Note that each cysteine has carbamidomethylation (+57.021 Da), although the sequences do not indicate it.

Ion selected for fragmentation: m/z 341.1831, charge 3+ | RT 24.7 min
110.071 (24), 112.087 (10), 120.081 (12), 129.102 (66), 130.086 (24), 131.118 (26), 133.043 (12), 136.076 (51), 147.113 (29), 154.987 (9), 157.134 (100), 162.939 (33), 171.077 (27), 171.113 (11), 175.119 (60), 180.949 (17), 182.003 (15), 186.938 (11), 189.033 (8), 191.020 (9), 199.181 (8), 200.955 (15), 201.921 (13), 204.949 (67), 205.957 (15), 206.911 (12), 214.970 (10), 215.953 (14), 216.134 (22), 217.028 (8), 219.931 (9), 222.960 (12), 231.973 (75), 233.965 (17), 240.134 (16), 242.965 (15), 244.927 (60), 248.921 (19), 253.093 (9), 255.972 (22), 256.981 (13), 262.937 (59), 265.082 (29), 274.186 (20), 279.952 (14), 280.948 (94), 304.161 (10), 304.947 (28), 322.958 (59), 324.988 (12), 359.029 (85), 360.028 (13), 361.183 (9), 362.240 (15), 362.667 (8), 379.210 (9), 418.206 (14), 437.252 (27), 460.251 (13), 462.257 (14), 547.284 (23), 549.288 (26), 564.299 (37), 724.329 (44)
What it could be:
1. AILCSDSKK (high, 98%)
Formula: C42H76N12O15S
Bonds covered: 4 of 8
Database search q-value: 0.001
Protein match: 1,4-alpha-glucan branching enzyme (A0A8R2GAR6)
Protein positions: 633-641
Precursor neutral mass: 1020.527 Da
Order not fixed by the main ion series: A1-L3, S5-D6, S7-K8
Assignments: [(129.10, "y1-H2O"), (130.09, "y1-NH3"), (133.04, "imm C(cam)"), (147.11, "y1"), (157.13, "a2"), (362.24, "y3"), (362.67, "y6++"), (564.30, "y5"), (724.33, "y6")]

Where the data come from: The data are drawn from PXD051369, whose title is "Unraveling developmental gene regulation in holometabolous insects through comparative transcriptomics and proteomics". The sample derives from Bombyx mori. Conditions of this sample: material: whole animal; time: egg, freshly laid (white); stage: egg. Proteins were digested with trypsin. The mass spectrometer used was Orbitrap Exploris 480, with HCD as the fragmentation method.